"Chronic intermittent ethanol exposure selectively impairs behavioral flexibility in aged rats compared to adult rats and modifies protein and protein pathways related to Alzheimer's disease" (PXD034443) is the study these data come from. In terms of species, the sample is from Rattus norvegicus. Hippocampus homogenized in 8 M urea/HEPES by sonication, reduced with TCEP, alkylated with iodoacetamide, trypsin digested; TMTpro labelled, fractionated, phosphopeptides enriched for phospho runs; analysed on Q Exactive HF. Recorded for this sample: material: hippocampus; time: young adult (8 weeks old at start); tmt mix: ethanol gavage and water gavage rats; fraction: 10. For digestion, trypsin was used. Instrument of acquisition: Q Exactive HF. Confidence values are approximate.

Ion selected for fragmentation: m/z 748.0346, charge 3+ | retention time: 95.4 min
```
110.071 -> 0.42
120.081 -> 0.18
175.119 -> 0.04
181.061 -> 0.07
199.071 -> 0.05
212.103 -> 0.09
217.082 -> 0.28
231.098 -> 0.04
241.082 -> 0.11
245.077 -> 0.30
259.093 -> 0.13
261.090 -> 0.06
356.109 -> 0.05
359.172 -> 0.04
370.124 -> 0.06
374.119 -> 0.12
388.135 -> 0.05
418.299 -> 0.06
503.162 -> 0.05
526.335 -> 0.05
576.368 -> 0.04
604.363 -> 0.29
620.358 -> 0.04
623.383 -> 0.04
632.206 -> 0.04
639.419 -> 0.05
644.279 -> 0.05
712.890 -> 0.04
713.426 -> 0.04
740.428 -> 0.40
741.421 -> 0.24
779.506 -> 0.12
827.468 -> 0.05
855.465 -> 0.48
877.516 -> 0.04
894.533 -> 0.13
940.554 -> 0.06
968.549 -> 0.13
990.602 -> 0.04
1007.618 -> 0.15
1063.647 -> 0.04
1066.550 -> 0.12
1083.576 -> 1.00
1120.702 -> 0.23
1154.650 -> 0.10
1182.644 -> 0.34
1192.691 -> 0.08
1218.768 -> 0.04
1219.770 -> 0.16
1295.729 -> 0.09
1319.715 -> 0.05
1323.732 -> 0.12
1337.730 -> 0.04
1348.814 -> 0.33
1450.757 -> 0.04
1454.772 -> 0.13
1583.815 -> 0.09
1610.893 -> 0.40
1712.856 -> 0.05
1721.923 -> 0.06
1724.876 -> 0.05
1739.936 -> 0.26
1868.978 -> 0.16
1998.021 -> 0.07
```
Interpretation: DEEEEMMEVLLDATK[TMTpro]R, probability 0.99
Mods: a TMTpro tag on K15
Elemental formula: C87[13C]7H157N21[15N]2O35S2
Theoretical neutral mass: 2241.0829 Da
Explained intensity: 40%
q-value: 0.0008
From protein: Tenascin-R (Tnr, Q05546)
Position in protein: 811-826
Neutral mass: 2241.082 Da
Residues the ladder does not order: D1-E2, A13-K15
Ions assigned:
```
110.071 -> 0.42 [n/a]
120.081 -> 0.18 [n/a]
175.119 -> 0.04 [y1+]
181.061 -> 0.07 [n/a]
199.071 -> 0.05 [n/a]
212.103 -> 0.09 [n/a]
217.082 -> 0.28 [a2+]
231.098 -> 0.04 [n/a]
241.082 -> 0.11 [n/a]
245.077 -> 0.30 [b2+]
259.093 -> 0.13 [n/a]
261.090 -> 0.06 [n/a]
356.109 -> 0.05 [b3-H2O+]
359.172 -> 0.04 [n/a]
370.124 -> 0.06 [int EEE-H2O]
374.119 -> 0.12 [b3+]
388.135 -> 0.05 [int EEE]
418.299 -> 0.06 [n/a]
503.162 -> 0.05 [b4+]
526.335 -> 0.05 [n/a]
576.368 -> 0.04 [n/a]
604.363 -> 0.29 [n/a]
620.358 -> 0.04 [n/a]
623.383 -> 0.04 [n/a]
632.206 -> 0.04 [b5+]
639.419 -> 0.05 [n/a]
644.279 -> 0.05 [n/a]
712.890 -> 0.04 [n/a]
713.426 -> 0.04 [n/a]
740.428 -> 0.40 [y10++]
741.421 -> 0.24 [n/a]
779.506 -> 0.12 [y4+]
827.468 -> 0.05 [n/a]
855.465 -> 0.48 [n/a]
877.516 -> 0.04 [n/a]
894.533 -> 0.13 [y5+]
940.554 -> 0.06 [n/a]
968.549 -> 0.13 [n/a]
990.602 -> 0.04 [n/a]
1007.618 -> 0.15 [y6+]
1063.647 -> 0.04 [n/a]
1066.550 -> 0.12 [n/a]
1083.576 -> 1.00 [n/a]
1120.702 -> 0.23 [y7+]
1154.650 -> 0.10 [n/a]
1182.644 -> 0.34 [n/a]
1192.691 -> 0.08 [n/a]
1218.768 -> 0.04 [n/a]
1219.770 -> 0.16 [y8+]
1295.729 -> 0.09 [n/a]
1319.715 -> 0.05 [n/a]
1323.732 -> 0.12 [n/a]
1337.730 -> 0.04 [n/a]
1348.814 -> 0.33 [y9+]
1450.757 -> 0.04 [n/a]
1454.772 -> 0.13 [n/a]
1583.815 -> 0.09 [n/a]
1610.893 -> 0.40 [y11+]
1712.856 -> 0.05 [n/a]
1721.923 -> 0.06 [y12-H2O+]
1724.876 -> 0.05 [n/a]
1739.936 -> 0.26 [y12+]
1868.978 -> 0.16 [y13+]
1998.021 -> 0.07 [y14+]
```